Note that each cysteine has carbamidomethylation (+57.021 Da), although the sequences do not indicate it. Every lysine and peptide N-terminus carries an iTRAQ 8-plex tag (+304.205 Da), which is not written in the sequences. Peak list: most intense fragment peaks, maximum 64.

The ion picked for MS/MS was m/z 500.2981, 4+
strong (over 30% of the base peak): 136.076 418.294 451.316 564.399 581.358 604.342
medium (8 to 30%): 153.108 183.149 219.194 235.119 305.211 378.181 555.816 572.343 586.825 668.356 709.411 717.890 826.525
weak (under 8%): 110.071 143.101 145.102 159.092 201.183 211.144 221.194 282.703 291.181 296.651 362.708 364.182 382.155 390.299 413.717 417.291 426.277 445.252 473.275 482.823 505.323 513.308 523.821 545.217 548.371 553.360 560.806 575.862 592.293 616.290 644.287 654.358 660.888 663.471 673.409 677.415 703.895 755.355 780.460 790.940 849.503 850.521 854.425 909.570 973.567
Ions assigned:
- immonium H, 110.07
- immonium Y, 136.08
- int. PL-CO, 183.15
- int. PL, 211.14
- int. PH, 235.12
- y2(2+), 282.70
- cleaved tag, 305.21
- int. PHM(+15.99), 382.16
- a1, 390.30
- b1, 418.29
- int. PLPH, 445.25
- y1, 451.32
- y9(3+), 473.28
- b6(2+), 513.31
- y6-CH4SO(2+), 523.82
- int. PHM(+15.99)Y, 545.22
- a2, 553.36
- y6(2+), 555.82
- y2, 564.40
- y7-CH4SO(2+), 572.34
- b2, 581.36
- b7(2+), 586.83
- int. PLPHM(+15.99), 592.29
- y7(2+), 604.34
- int. PHM(+15.99)YV, 644.29
- y8(2+), 660.89
- y3, 663.47
- b8(2+), 668.36
- y9-CH4SO(2+), 677.42
- y9(2+), 709.41
- b9(2+), 717.89
- int. PLPHM(+15.99)Y, 755.36
- y10(2+), 790.94
- y4, 826.53
- y5-CH4SO, 909.57
- y5, 973.57
Suggested sequence: IYPLPHM(+15.99)YVIK - high, 99%
Molecular formula: C82[13C]14H152N20[15N]2O21S; Precursor error: -0.0 ppm; Bond coverage: 10 of 10; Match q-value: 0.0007; Protein's organism: Phaeodactylum tricornutum; Order taken from the database: none

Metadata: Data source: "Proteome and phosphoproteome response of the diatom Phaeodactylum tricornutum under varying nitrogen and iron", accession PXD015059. Sample origin: Phaeodactylum tricornutum. Conditions of this sample: material: cells. The digest was prepared with trypsin. Spectra were acquired on LTQ Orbitrap Velos.